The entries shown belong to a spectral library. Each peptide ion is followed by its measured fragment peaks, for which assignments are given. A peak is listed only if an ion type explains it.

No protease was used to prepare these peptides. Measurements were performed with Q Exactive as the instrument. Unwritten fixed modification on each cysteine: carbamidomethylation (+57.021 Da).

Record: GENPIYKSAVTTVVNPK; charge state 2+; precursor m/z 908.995
BEGIN PEAKS
* pic 147.113 intensité 93 (y1)
* pic 159.077 intensité 45 (a2)
* pic 183.150 intensité 253 (int(PI-CO))
* pic 187.071 intensité 97 (b2)
* pic 211.144 intensité 182 (int(PI))
* pic 226.155 intensité 228 (y2-H2O)
* pic 244.166 intensité 999 (y2)
* pic 292.165 intensité 79 (int(YK))
* pic 301.114 intensité 345 (b3)
* pic 313.187 intensité 104 (int(VVN))
* pic 325.187 intensité 97 (int(NPI))
* pic 341.182 intensité 239 (y3-NH3)
* pic 358.208 intensité 424 (y3)
* pic 374.207 intensité 92 (int(PIY))
* pic 381.141 intensité 52 (b4-NH3)
* pic 398.167 intensité 342 (b4)
* pic 457.277 intensité 182 (y4)
* pic 483.256 intensité 191 (a5)
* pic 502.300 intensité 97 (int(PIYK))
* pic 511.251 intensité 163 (b5)
* pic 556.346 intensité 72 (y5)
* pic 657.290 intensité 97 (b6-NH3)
* pic 657.393 intensité 99 (y6)
* pic 674.317 intensité 169 (b6)
* pic 758.440 intensité 226 (y7)
* pic 857.508 intensité 87 (y8)
* pic 889.440 intensité 200 (b8)
* pic 928.546 intensité 189 (y9)
* pic 960.471 intensité 101 (b9)
* pic 1015.575 intensité 653 (y10)
* pic 1143.672 intensité 292 (y11)
* pic 1261.641 intensité 72 (b12)
* pic 1306.743 intensité 356 (y12)
* pic 1573.824 intensité 88 (b15)
END PEAKS
Assignment confidence: 0.99